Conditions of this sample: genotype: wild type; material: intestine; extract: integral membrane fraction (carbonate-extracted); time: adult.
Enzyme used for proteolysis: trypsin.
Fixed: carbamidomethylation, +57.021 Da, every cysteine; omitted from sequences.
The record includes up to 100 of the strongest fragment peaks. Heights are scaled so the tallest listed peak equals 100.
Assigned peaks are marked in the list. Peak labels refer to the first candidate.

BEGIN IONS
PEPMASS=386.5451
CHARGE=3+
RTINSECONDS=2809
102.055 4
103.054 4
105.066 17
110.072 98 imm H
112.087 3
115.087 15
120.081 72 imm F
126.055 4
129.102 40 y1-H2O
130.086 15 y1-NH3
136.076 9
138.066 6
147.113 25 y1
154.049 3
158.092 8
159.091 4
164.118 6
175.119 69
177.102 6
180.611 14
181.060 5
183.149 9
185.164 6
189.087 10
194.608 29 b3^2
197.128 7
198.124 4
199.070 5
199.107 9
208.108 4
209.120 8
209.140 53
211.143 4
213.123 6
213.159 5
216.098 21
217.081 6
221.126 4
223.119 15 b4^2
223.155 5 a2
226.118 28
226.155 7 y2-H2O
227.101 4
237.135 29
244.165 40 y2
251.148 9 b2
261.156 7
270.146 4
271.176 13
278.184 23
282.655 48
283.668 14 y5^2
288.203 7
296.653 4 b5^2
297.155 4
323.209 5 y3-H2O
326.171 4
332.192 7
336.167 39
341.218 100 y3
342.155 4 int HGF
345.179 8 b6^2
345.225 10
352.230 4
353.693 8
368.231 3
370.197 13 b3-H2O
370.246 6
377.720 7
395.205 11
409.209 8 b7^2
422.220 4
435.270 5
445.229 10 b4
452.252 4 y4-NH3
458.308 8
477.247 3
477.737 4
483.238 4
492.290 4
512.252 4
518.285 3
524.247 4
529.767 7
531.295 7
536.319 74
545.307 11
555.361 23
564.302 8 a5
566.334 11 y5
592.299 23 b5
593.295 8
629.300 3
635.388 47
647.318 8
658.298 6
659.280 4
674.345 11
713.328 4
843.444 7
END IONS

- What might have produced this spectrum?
  HLHGFPQPPK, probability 0.99

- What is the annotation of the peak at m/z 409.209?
  Peak at m/z 409.209, assigned b7^2: the first 7 residues (HLHGFPQ), charge 2+.